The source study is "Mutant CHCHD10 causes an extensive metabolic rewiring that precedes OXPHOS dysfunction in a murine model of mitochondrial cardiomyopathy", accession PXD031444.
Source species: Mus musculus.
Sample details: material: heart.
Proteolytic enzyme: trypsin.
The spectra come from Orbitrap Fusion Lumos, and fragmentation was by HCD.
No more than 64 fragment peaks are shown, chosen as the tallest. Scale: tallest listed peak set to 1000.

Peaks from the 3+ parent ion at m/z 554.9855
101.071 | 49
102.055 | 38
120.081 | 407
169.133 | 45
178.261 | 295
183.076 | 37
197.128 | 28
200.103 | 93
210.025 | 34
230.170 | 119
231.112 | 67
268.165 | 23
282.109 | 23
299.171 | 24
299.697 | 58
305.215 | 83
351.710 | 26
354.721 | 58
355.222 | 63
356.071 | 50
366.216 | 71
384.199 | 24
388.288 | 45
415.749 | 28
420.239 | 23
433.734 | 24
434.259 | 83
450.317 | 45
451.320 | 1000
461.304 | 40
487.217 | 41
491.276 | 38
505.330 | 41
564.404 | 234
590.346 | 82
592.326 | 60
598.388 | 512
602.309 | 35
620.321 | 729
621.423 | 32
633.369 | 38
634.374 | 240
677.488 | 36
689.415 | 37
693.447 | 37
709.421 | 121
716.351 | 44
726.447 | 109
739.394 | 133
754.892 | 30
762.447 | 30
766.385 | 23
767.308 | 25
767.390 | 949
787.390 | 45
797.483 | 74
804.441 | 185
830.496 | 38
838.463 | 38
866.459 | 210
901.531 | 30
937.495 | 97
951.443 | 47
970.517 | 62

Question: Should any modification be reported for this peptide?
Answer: Yes, a TMTpro tag on the N-terminus and a TMTpro tag on K9.

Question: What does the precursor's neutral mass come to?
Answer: M = (m/z − 1.00728) × 3 = 1661.935 Da.

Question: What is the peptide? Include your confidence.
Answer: (+304.21)-EGEFVAQFK(+304.21) [0.99]

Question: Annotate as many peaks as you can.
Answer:
- Q immonium, 101.071
- E immonium, 102.055
- F immonium, 120.081
- internal AQ, 200.103
- internal VAQ, 299.171
- y2++, 299.697
- cleaved tag, 305.215
- b1+, 434.259
- y1+, 451.320
- b2+, 491.276
- a3+, 592.326
- y2+, 598.388
- b3-H2O+, 602.309
- b3+, 620.321
- y3-NH3+, 709.421
- y3+, 726.447
- a4+, 739.394
- b4+, 767.390
- y4+, 797.483
- a5+, 838.463
- b5+, 866.459
- b6+, 937.495
Likely interfering peptide: (+304.21)-GVEVDPSLIK(+304.21), 3+, precursor 555.68. Ions: b2+ 461.304, y2+ 564.404, b3+ 590.346, y3+ 677.488, b4+ 689.415, b5+ 804.441